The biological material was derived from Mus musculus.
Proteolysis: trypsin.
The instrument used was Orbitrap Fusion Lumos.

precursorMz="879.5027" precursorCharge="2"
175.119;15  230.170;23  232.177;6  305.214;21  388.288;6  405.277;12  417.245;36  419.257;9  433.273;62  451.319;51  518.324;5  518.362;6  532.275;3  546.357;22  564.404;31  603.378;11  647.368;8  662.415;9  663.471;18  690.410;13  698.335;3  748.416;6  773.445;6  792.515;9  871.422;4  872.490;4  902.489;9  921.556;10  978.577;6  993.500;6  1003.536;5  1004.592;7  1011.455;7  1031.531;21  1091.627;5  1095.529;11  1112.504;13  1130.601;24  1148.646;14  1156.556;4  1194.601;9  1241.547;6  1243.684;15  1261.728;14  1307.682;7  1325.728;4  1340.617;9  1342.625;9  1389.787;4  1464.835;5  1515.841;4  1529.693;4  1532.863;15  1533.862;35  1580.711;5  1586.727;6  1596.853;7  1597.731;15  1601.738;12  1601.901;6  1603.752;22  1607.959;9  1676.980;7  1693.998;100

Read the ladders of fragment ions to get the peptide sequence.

With m/z 879.5027 and charge 2+, the precursor has a neutral mass of 1756.991 Da.

y fragments, read from the C-terminus, starting with one water and one proton (19.018):
y1 451.319: +432.301 = K(+304.21)
y2 564.404: +113.085 = L/I
y3 663.471: +99.067 = V
y4 792.515: +129.044 = E
y5 921.556: +129.041 = E
y? 1325.728: +404.172 = an unassigned stretch
From the end of the y ladder to the whole peptide (MH+): 432.27 = Q with the terminal +304.21

The b series is read from the N-terminus and starts from a proton (1.007):
b1 433.273: +432.266 = Q with the terminal +304.21
b2 546.357: +113.084 = L/I
b3 603.378: +57.021 = G
b4 690.410: +87.032 = S
b? 1095.529: +405.119 = an unassigned stretch
b? 1194.601: +99.072 = V
b? 1307.682: +113.081 = L/I
Delta mass, final b ion to full peptide (MH+ minus water): 432.31 = K(+304.21)

Across the two ladders, b 690.410 to the complement of y 921.556: 147.04 = M(+15.99)

The match is (tmtpro)-QLGSM(ox)EEVLK(tmtpro) (calculated mass 1756.989 Da). The ladders do not distinguish L from I.

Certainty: 99%
Peak labels:
  305.214 tag ion
  405.277 a(1)
  433.273 b(1)
  451.319 y(1)
  518.362 a(2)
  546.357 b(2)
  564.404 y(2)
  603.378 b(3)
  662.415 a(4)
  663.471 y(3)
  690.410 b(4)
  773.445 b(5)-CH4SO
  792.515 y(4)
  902.489 b(6)-CH4SO
  921.556 y(5)
  1004.592 y(6)-CH4SO
  1031.531 b(7)-CH4SO
  1091.627 y(7)-CH4SO
  1095.529 b(7)
  1130.601 b(8)-CH4SO
  1148.646 y(8)-CH4SO
  1194.601 b(8)
  1243.684 b(9)-CH4SO
  1261.728 y(9)-CH4SO
  1307.682 b(9)
  1325.728 y(9)